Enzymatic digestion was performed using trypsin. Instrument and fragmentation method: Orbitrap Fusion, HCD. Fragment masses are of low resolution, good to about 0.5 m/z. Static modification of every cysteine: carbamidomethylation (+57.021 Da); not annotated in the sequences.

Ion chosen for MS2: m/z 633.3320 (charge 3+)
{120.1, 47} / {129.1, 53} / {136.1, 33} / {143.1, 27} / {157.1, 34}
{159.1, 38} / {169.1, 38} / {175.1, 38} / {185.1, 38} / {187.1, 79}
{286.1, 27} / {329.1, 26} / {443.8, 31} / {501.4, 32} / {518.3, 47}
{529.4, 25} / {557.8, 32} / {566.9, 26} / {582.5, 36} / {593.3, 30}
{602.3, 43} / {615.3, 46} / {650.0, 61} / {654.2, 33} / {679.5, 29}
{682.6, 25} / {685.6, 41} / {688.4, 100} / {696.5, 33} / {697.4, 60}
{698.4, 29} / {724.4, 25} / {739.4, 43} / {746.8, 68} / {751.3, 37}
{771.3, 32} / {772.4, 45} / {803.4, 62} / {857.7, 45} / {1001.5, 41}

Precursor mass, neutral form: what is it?
Computed: 1896.974 Da. Method: (m/z − 1.00728) × 3.

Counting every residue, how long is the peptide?
Residues: 19.

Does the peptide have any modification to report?
No reportable modification.

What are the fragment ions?
175.1 [y1+]; 602.3 [y6+]; 739.4 [y7+]; 443.8 [y8++]; 1001.5 [y9+]; 501.4 [y9++]; 557.8 [y10++]; 650.0 [y12++]; 685.6 [y13++]; 771.3 [y15++]; 187.1 [b2+]; 286.1 [b3+]; 529.4 [b6+]; 157.1 [y1-H2O+]; 169.1 [b2-H2O+]; 159.1 [a2+]; 120.1 [Imm-F]

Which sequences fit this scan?
GEVAATAALLDFHAGEAVR (confidence 99%)

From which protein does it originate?
NAD-dependent succinate-semialdehyde dehydrogenase (N4G62_06415, A0ABU5LP03, Sphingomonas sanguinis), residues 106 to 124.